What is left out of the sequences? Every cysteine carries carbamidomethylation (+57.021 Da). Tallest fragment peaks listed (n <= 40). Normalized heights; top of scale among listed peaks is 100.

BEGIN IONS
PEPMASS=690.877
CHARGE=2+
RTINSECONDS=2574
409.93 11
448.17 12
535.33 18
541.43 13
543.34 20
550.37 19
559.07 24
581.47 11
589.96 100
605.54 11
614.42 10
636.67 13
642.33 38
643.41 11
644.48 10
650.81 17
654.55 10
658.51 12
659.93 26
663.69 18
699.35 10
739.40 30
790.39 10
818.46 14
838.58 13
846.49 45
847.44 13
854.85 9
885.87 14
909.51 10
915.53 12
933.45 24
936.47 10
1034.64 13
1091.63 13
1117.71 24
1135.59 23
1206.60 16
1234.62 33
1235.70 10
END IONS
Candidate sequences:
* SDRLAVGFSTTVK (confidence 0.99)
Elemental formula: C60H101N17O20 | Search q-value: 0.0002 | Measured neutral mass: 1379.739 Da | Residues the ladder does not order: S1-D2, R3-L4
Ion assignments:
448.17: y4
535.33: y5
543.34: b5
589.96: y11^2
614.42: a6
642.33: b6
643.41: b6 M+1
699.35: b7
739.40: y7
818.46: a8
838.58: y8
846.49: b8
847.44: b8 M+1
909.51: y9
915.53: b9-18
933.45: b9
1034.64: b10
1135.59: b11
1234.62: b12
1235.70: b12 M+1

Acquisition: Species in the dataset: Mus musculus and Rattus norvegicus. Recorded for this sample: material: brain membrane fraction; treatment: affinity purification with anti-NRX3; method: Orbitrap Elite, CID top10. Cleavage enzyme: trypsin. Fragments were measured at unit resolution, so match them within 0.5 m/z.